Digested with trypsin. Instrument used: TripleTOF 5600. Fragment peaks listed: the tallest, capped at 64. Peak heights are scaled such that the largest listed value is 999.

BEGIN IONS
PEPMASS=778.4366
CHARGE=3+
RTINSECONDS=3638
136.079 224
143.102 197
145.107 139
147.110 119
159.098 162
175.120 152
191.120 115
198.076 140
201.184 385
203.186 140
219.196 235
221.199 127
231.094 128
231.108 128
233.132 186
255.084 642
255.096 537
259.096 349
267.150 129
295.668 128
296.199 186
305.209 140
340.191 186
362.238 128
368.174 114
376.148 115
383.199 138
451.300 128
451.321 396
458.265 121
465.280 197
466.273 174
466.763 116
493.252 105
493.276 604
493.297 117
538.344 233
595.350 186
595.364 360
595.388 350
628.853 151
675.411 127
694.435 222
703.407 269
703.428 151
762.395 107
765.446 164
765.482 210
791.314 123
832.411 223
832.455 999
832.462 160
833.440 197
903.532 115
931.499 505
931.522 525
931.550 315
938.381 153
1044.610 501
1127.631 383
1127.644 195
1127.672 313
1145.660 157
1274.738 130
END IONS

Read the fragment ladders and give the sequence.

Charge 3+ and m/z 778.4366 put the neutral mass of the precursor at 2332.288 Da.

Stepping through the y ions from the C-terminus, beginning from water plus a proton (19.018):
y1 451.321: +432.303 = K(+304.21)
y2 538.344: +87.023 = S
y3 595.364: +57.020 = G
y4 694.435: +99.071 = V
y5 765.482: +71.047 = A
Final y -> MH+: 1567.81 = an open gap

Beginning at a proton (1.007), read the b ions from the N-terminus:
b1 362.238: +361.231 = G with the terminal +304.21
b2 493.276: +131.038 = M
b4 703.407: +210.131 = a gap, perhaps L/I + P
b5 832.455: +129.048 = E
b6 931.522: +99.067 = V
b7 1044.610: +113.088 = L/I
b8 1145.660: +101.050 = T

The complement of y 765.482 lies 423.16 from b 1145.660: an open gap

So far the sequence reads [+304.2054]-GM[210.131 Da]EVLT[423.16 Da]AVGSK[+304.2054], with masses in place of the unread parts. Read L as L or I.

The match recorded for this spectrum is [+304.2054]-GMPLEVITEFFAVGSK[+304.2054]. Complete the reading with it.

PL accounts for the 210.131 gap (calc. 210.137).
EFF accounts for the 423.16 gap (calc. 423.179).
Calculated mass 2332.296 Da; observed 2332.288 Da.

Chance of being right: 0.99
Fragment assignments:
mz,ion
832.46,b_5
493.28,b_2
931.52,b_6
1044.61,b_7
451.32,y_1
595.36,y_3
703.41,b_4
538.34,y_2
694.44,y_4
765.48,y_5
465.28,a_2
1127.64,b_8-18
1145.66,b_8
362.24,b_1
903.53,a_6